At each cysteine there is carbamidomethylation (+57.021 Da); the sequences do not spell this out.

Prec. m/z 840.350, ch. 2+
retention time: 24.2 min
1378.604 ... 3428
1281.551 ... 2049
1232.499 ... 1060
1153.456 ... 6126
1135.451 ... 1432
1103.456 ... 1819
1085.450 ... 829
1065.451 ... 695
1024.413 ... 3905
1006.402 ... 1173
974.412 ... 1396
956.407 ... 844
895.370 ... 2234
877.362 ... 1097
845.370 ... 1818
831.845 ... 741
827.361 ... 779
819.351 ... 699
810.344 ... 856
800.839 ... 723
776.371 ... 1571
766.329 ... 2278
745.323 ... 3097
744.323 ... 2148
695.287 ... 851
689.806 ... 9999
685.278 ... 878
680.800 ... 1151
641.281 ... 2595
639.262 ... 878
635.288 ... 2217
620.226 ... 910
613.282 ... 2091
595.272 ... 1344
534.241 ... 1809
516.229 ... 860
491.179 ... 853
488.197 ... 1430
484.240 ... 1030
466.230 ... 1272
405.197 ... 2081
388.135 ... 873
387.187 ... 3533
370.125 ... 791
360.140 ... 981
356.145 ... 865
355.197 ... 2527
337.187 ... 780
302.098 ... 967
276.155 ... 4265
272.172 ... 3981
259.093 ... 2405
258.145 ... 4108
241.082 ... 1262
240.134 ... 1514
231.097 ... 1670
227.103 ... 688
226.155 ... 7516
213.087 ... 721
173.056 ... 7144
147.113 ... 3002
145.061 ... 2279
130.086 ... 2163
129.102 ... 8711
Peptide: (+43.01)-EEPKEEEMTEEEK
Match confidence: 99%
Close rivals: -
Mods: carbamylation on the N-terminus
Calculated mass: 1678.6880 Da
Explained intensity: 81%
Source protein: Transcription elongation regulator 1 (TCERG1, O14776)
Assignments: 147.113 = y1, 276.155 = y2, 405.197 = y3, 534.241 = y4, 635.288 = y5, 766.329 = y6, 895.370 = y7, 1024.413 = y8, 1153.456 = y9, 1281.551 = y10, 641.281 = y10^2+, 1378.604 = y11, 689.806 = y11^2+, 173.056 = b1, 302.098 = b2, 129.102 = y1-18, 130.086 = y1-17, 258.145 = y2-18, 387.187 = y3-18, 516.229 = y4-18, 877.362 = y7-18, 1006.402 = y8-18, 1135.451 = y9-18, 680.800 = y11-18^2+, 745.323 = y12-18^2+, 639.262 = b5-17, 145.061 = a1, 831.845 = precursor-17^2+, 213.087 = TE-18 internal, 226.155 = PK internal, 227.103 = EP internal, 231.097 = TE internal, 241.082 = EE-18 internal, 259.093 = EE internal, 337.187 = EPK-18 internal, 355.197 = EPK internal, 360.140 = TEE internal, 370.125 = EEE-18 internal, 388.135 = EEE internal, 484.240 = EPKE internal, 491.179 = EEMT internal, 613.282 = PKEEE internal, 744.323 = PKEEEM internal

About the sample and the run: Sample species: Homo sapiens. enzyme=trypsin. These are HCD spectra.